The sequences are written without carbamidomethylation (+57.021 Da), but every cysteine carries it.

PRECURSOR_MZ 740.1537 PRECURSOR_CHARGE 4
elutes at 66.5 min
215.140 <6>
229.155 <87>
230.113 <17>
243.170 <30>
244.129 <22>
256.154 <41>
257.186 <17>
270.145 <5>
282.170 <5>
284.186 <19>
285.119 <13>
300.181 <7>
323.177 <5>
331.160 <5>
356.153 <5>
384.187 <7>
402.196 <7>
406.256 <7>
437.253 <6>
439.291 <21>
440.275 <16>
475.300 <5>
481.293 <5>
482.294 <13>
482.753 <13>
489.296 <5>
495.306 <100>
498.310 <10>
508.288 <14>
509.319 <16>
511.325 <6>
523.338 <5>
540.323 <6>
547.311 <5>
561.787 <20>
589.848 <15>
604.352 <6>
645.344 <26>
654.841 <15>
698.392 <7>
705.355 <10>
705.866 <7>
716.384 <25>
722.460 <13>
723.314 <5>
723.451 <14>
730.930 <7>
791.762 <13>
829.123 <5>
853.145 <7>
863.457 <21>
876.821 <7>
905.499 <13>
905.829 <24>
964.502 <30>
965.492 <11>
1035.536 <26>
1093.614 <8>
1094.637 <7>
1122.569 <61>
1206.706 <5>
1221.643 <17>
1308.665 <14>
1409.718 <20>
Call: SGVSAALQARPLQGLVTSVSATFAHAYVR
Estimated probability: 99%
Other possibilities: n/a
PTMs: none; Chemical formula: C131H213N39O39; Theoretical neutral mass: 2956.5883 Da; Precursor mass error: -0.9 ppm; Explained intensity: 52%; Bonds covered: 15 of 28; Protein match: TonB-dependent receptor (MXAN_7331, Q1CVX9); Location: 649-677; Species: Myxococcus xanthus; Stretches of unproven order: S1-V3, L7-V16, Y27-R29
Fragment assignments: 230.113: int SAA; 244.129: b3+; 323.177: y5++; 331.160: b4+; 384.187: b5-H2O+; 402.196: b5+; 437.253: y3+; 482.753: y8++; 495.306: int RPLQ; 508.288: y4+; 561.787: y10++; 645.344: y5+; 654.841: y12++; 705.355: y13++; 716.384: y6+; 829.123: y23+++; 863.457: y7+; 905.499: y26+++; 905.829: y26+++ isotope; 964.502: y8+; 1035.536: y9+; 1122.569: y10+; 1221.643: y11+; 1308.665: y12+; 1409.718: y13+

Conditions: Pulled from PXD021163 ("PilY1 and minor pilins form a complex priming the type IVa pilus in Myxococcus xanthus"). Sample species: Myxococcus xanthus DK 1622. Experimental condition: strain: DK1622 derivative. Proteolysis: trypsin. Mass spectrometer: Q Exactive.